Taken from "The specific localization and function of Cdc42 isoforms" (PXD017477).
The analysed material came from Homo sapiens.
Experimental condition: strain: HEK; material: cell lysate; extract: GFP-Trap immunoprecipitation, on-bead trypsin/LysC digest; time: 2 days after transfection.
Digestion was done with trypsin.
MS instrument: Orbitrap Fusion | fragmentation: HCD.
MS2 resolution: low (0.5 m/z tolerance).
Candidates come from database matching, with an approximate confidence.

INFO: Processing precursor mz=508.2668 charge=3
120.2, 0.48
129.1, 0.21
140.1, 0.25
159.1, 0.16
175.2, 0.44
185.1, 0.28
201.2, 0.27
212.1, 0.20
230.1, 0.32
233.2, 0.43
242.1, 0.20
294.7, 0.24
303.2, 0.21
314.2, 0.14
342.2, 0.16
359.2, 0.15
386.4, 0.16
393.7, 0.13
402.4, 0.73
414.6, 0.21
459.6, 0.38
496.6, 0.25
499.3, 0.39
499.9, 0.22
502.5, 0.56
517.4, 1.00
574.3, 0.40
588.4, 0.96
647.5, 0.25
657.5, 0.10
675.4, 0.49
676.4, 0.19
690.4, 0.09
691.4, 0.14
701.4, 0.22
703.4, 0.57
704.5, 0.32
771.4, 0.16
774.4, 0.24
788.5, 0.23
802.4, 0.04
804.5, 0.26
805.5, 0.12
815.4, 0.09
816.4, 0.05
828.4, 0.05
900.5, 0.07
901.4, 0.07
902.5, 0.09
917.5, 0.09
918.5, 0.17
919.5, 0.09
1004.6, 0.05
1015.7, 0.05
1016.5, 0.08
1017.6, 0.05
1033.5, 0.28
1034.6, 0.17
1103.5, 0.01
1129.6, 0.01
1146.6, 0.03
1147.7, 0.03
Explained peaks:
517.4	y5
588.4	y6
788.5	y8
917.5	y9
459.6	y9++
647.5	y13++
230.1	b2
129.1	y1-H2O
771.4	y8-NH3
900.5	y9-NH3
212.1	b2-H2O
359.2	b7-H2O++
294.7	y6++ or b6-H2O++
502.5	parent-H2O+++
Candidate: DNAHPAEVTALGISK 90%
Modified residues: none
Molecular formula: C65H107N19O23
Calculated mass: 1521.7787 Da
Bond coverage: 5 of 14
Protein: WD repeat and FYVE domain-containing protein 3 (WDFY3, Q8IZQ1)
Location: 3406-3420
Protein's organism: Homo sapiens
Neutral mass: 1521.779 Da